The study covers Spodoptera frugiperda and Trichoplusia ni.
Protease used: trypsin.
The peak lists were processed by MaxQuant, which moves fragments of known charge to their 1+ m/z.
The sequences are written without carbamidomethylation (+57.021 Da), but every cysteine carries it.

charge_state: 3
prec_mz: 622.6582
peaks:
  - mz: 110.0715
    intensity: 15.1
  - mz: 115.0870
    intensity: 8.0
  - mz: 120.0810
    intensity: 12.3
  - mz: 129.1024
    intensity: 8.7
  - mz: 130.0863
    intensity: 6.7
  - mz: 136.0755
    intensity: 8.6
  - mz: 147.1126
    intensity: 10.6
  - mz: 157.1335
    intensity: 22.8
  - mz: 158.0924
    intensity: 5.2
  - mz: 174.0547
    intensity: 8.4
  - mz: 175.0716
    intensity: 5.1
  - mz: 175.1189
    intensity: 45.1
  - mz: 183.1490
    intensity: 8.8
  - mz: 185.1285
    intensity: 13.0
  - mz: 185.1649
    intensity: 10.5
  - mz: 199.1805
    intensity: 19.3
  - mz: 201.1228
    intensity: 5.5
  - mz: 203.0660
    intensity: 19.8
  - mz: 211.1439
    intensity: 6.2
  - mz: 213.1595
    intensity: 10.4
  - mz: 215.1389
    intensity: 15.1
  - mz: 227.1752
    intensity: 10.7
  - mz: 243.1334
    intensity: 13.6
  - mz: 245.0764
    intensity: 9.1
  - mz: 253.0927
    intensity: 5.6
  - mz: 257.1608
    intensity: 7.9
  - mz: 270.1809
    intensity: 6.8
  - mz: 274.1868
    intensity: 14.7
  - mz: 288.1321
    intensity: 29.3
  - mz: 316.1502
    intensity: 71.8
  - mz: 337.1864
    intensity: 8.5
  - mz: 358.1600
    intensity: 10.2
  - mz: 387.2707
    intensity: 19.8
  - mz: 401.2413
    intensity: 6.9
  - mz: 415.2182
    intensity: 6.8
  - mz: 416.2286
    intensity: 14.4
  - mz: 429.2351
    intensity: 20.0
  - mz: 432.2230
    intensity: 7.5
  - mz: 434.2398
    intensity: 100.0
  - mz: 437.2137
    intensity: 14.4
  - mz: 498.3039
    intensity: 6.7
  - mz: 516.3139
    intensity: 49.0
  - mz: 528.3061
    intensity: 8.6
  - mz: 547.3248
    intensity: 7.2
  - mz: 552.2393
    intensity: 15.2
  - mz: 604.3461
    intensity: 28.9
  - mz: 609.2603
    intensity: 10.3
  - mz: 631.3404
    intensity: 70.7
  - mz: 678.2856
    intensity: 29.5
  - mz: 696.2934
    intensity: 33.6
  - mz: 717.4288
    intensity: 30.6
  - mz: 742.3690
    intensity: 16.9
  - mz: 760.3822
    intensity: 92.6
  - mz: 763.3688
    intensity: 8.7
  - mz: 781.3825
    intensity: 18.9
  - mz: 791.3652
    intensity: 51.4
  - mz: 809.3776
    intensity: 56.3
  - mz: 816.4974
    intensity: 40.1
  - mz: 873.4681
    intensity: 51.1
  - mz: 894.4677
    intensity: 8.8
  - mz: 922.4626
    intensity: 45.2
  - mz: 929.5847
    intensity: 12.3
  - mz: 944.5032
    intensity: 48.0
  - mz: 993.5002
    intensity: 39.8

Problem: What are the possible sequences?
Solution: DALHN(deam)GSLLALEDELVR
Estimated confidence: confident, 98%

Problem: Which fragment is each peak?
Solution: y1 175.1189, y2 274.1868, y3 387.2707, y4 516.3139, y5 631.3404, y6 760.3822, y7 873.4681, y8 944.5032, b4 437.2137, b5 552.2393, b6 609.2603, b7 696.2934, b8 809.3776, b9 922.4626, b10 993.5002, y1-NH3 158.0924, y2-NH3 257.1608, y4-H2O 498.3039, y6-H2O 742.3690, b7-H2O 678.2856, b8-H2O 791.3652, a8 781.3825, a9 894.4677, internal-AL-CO 157.1335, internal-AL 185.1285, internal-LV-CO 185.1649, internal-LL-CO 199.1805, internal-SL 201.1228, internal-LV 213.1595, internal-LE-CO 215.1389, internal-LL 227.1752, internal-LE 243.1334, internal-ED 245.0764, internal-HN(deam) 253.0927, internal-LED 358.1600, immonium H 110.0715